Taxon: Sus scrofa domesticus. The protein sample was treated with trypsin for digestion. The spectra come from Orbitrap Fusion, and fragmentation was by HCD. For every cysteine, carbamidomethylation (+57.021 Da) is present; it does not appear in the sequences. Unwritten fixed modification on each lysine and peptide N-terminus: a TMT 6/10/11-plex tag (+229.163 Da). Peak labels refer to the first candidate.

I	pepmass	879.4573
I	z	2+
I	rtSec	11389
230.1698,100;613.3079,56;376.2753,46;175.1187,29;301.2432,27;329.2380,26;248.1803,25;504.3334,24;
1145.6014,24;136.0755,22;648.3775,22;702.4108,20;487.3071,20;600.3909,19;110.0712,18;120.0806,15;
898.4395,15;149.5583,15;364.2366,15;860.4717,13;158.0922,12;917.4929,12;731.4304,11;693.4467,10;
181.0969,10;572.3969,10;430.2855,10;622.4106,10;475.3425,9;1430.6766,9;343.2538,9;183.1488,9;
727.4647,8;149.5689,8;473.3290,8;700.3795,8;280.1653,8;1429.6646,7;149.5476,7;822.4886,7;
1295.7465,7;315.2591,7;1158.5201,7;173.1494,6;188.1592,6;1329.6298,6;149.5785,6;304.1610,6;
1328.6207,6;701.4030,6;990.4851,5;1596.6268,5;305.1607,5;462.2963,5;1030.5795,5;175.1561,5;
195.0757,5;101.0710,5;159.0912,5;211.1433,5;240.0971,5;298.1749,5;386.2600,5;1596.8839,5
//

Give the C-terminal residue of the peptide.
R = arginine.

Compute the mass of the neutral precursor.
1756.900 Da. Working: subtract the proton mass 1.00728 from the m/z, then multiply by 2.

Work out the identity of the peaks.
immonium Q at 101.0710; immonium F at 120.0806; immonium Y at 136.0755; y1-NH3+ at 158.0922; y1+ at 175.1187; tag ion at 230.1698; a1+ at 301.2432; y2-NH3+ at 305.1607; b1+ at 329.2380; b2+ at 430.2855; b3+ at 487.3071; a4+ at 572.3969; b4+ at 600.3909; y4+ at 613.3079; b5+ at 731.4304; b6+ at 860.4717; y7+ at 898.4395; b7+ at 917.4929; b8+ at 1030.5795; b9+ at 1145.6014; y9+ at 1158.5201; y11+ at 1328.6207; y11+ isotope at 1329.6298; y12+ at 1429.6646; y12+ isotope at 1430.6766

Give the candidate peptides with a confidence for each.
VTGLMEGLDYQFR [0.99]